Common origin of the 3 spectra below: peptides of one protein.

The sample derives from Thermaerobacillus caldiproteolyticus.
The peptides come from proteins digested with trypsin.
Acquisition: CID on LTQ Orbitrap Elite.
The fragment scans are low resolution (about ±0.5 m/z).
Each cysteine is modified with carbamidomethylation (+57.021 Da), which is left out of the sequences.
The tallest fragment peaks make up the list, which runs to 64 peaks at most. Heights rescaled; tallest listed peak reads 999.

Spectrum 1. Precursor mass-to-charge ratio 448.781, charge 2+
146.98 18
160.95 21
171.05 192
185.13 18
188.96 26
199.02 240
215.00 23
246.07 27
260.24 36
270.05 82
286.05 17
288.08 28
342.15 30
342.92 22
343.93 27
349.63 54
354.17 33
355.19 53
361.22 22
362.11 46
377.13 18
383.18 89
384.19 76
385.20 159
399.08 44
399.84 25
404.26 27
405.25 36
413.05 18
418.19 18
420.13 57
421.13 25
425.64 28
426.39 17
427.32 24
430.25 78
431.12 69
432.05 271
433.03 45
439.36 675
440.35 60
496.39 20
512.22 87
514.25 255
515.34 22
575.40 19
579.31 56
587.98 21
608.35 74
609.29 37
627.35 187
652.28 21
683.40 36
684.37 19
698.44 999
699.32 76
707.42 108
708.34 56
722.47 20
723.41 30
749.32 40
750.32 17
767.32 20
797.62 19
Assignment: VVALEPIR (secure, 99%)
Marked peaks:
171.05,a2
199.02,b2
270.05,b3
288.08,y2
349.63,y6++
355.19,a4
383.18,b4
385.20,y3
439.36,p-H2O++
512.22,b5
514.25,y4
515.34,y4 isotope
627.35,y5
698.44,y6
699.32,y6 isotope

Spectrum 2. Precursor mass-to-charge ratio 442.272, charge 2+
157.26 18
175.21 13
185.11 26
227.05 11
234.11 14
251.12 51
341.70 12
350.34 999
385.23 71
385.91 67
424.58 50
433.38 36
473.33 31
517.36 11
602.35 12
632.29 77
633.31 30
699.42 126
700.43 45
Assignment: LAPEAVKR (secure, 99%)
Marked peaks:
175.21,y1
185.11,b2
350.34,y6++
385.23,y3-NH3
385.91,y7++
433.38,p-H2O++
473.33,y4
699.42,y6
700.43,y6 isotope

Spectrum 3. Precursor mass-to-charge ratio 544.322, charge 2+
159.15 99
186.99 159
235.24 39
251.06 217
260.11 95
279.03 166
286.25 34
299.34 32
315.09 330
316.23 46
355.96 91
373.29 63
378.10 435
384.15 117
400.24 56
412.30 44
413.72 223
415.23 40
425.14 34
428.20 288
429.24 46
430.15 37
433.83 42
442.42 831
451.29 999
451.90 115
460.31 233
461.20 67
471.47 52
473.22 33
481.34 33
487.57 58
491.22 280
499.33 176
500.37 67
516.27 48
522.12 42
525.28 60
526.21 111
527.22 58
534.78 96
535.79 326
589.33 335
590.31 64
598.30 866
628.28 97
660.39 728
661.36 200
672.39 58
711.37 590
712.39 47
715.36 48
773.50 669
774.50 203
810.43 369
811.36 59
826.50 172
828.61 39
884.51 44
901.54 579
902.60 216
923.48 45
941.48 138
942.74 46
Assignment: SVQIAESLLK (secure, 99%)
Marked peaks:
159.15,a2
186.99,b2
260.11,y2
315.09,b3
373.29,y3
400.24,a4
428.20,b4
429.24,b4 isotope
451.29,y8++
460.31,y4
461.20,y4 isotope
481.34,b5-H2O
499.33,b5
500.37,b5 isotope
535.79,p-H2O++
589.33,y5
590.31,y5 isotope
628.28,b6
660.39,y6
661.36,y6 isotope
715.36,b7
773.50,y7
774.50,y7 isotope
810.43,b8-H2O
884.51,y8-NH3
901.54,y8
902.60,y8 isotope
923.48,b9-H2O
941.48,b9

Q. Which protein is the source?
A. Aspartate-semialdehyde dehydrogenase (asd, A0A7W0BXE3).

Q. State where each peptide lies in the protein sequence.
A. LAPEAVKR (83-90), VVALEPIR (137-144), SVQIAESLLK (334-343).

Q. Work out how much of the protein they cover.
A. Of 348 residues, they cover 26 (7%).